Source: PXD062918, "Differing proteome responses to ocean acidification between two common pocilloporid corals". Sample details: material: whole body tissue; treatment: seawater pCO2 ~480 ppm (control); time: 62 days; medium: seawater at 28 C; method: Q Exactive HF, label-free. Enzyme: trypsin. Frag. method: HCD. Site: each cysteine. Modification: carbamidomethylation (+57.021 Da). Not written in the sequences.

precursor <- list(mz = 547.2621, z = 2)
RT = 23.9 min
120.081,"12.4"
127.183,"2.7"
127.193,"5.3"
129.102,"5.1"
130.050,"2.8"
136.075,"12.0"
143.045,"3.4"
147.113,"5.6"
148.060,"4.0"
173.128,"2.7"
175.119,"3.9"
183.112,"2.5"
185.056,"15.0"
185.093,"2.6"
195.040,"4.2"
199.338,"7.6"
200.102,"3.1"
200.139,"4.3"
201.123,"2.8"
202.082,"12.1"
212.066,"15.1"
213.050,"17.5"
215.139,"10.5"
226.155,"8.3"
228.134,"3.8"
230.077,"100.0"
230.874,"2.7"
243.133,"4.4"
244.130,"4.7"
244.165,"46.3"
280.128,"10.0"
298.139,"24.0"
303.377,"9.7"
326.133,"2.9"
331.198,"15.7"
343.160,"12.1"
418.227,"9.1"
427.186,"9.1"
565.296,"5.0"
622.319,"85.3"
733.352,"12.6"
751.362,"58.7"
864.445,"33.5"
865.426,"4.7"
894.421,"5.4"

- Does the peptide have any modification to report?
  No, nothing to report.

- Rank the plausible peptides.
  DNLEGFSSPK
Confidence: very high, 99%

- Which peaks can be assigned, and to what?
  230.077 b2, 622.319 y6, 751.362 y7, 244.165 y2, 864.445 y8, 213.050 b2-NH3, 331.198 y3, 212.066 b2-H2O, 733.352 y7-H2O, 120.081 Imm-F, 202.082 a2, 343.160 b3, 215.139 int(LE-CO), 418.227 y4, 226.155 y2-H2O, 147.113 y1, 129.102 y1-H2O, 565.296 y5, 243.133 int(LE), 200.139 int(NL-CO), 228.134 int(NL), 326.133 b3-NH3, 185.093 int(SP)

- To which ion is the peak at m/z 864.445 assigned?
  The peak at m/z 864.445 is assigned to y8, which represents the last 8 residues (LEGFSSPK), charge 1+.